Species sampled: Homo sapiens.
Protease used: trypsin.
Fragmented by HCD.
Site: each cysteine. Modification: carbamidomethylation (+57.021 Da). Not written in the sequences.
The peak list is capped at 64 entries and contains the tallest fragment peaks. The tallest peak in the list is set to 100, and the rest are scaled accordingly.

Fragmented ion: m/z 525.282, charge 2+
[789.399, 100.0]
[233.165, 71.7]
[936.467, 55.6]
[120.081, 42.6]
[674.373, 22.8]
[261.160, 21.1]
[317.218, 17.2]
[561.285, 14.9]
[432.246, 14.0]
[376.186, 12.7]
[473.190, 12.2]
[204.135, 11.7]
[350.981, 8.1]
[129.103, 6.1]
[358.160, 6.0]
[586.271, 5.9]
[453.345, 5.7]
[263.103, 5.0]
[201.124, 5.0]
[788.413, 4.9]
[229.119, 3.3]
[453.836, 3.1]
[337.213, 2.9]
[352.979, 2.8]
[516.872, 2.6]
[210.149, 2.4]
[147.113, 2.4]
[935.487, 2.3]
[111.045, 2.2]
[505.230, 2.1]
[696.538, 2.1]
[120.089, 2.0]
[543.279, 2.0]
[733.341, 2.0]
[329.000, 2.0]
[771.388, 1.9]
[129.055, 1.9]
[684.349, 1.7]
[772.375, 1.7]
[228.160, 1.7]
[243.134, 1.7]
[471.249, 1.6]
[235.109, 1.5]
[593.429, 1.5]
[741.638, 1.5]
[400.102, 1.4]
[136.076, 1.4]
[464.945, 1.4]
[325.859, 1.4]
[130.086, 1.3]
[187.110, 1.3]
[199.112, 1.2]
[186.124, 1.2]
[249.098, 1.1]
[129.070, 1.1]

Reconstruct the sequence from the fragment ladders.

The precursor sits at m/z 525.282 with charge 2+, so the neutral mass is 1048.549 Da.

Stepping through the y ions from the C-terminus, beginning from water plus a proton (19.018):
y1 147.113: +128.095 = K
y2 204.135: +57.022 = G
y3 317.218: +113.083 = L/I
y4 432.246: +115.028 = perhaps D
y5 561.285: +129.039 = E
y6 674.373: +113.088 = L/I
y7 789.399: +115.026 = D
y8 936.467: +147.068 = F
Last y ion to whole peptide (MH+): 113.09 = L/I

b-ion ladder, read starting at the N-terminus, from a single proton (1.007):
b2 261.160: +260.153 = a gap that could be F + L/I
b3 376.186: +115.026 = D
b(n) 733.341: +357.155 = unidentified residues
(MH+ - H2O) less the final b ion: 298.21 = unidentified residues

Result: LFDLE<gap 115.028>LGK, incomplete where a mass is shown. L stands for leucine or isoleucine, which have the same mass.

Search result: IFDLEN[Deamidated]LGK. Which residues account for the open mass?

115.028 Da is N[Deamidated], whose residues add up to 115.027.
Its calculated mass is 1048.544 Da, and the precursor gives 1048.549.

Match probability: 0.99
Peak labels:
- 120.081: immonium F
- 129.103: y1-18
- 130.086: y1-17
- 147.113: y1
- 186.124: y2-18
- 187.110: y2-17
- 201.124: internal-DL-28
- 204.135: y2
- 229.119: internal-DL
- 233.165: a2
- 235.109: internal-FD-28
- 243.134: internal-LE
- 261.160: b2
- 263.103: internal-FD
- 317.218: y3
- 358.160: internal-DLE
- 376.186: b3
- 432.246: y4
- 471.249: internal-LEN[Deamidated]L
- 473.190: internal-DLEN[Deamidated]
- 505.230: internal-FDLE
- 543.279: y5-18
- 561.285: y5
- 674.373: y6
- 733.341: b6
- 771.388: y7-18
- 772.375: y7-17
- 789.399: y7
- 936.467: y8